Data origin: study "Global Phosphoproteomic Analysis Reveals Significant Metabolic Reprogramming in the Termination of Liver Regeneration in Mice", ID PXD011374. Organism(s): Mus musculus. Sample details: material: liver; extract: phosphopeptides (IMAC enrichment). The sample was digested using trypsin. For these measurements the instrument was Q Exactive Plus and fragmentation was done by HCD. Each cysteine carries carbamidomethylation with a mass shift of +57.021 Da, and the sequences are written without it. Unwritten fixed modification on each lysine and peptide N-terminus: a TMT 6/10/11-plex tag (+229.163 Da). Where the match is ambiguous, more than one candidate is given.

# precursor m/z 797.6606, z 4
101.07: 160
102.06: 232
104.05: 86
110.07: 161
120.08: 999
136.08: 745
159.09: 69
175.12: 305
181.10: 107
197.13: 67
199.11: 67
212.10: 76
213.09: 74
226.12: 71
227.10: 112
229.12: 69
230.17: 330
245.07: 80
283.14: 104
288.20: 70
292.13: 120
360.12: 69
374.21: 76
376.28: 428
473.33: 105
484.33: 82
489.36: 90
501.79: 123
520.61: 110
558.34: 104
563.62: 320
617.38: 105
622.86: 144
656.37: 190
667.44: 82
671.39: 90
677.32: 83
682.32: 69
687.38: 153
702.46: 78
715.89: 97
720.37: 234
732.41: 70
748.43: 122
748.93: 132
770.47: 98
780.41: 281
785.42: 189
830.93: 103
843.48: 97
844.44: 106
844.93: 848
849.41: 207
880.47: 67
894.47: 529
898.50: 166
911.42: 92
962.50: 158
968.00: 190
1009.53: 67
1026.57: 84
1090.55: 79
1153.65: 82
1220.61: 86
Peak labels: 101.07 immonium Q; 102.06 immonium E; 104.05 immonium M; 110.07 immonium H; 120.08 immonium F; 136.08 immonium Y; 175.12 y1; 229.12 EV internal; 230.17 intact tag; 288.20 y2; 292.13 YQ internal; 484.33 y4-CH4SO; 501.79 b4^2+; 520.61 b9^3+; 558.34 b5^2+; 563.62 b10^3+; 622.86 b6^2+; 656.37 y6-CH4SO; 687.38 b7^2+; 702.46 b2; 715.89 b8^2+; 720.37 y6; 780.41 b9^2+; 785.42 y7-CH4SO; 844.93 b10^2+; 849.41 y7; 894.47 b11^2+; 898.50 y8-CH4SO; 962.50 y8; 968.00 b12^2+; 1090.55 y9
ID: KDYHIEEGEEVFYQLEGDM(ox)ILR - 99%
PTMs: oxidation on M19; Calculated mass: 3186.5949 Da; Precursor error: +5.8 ppm; Backbone bonds with an ion: 16 of 21; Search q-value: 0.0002; Observed mass: 3186.613 Da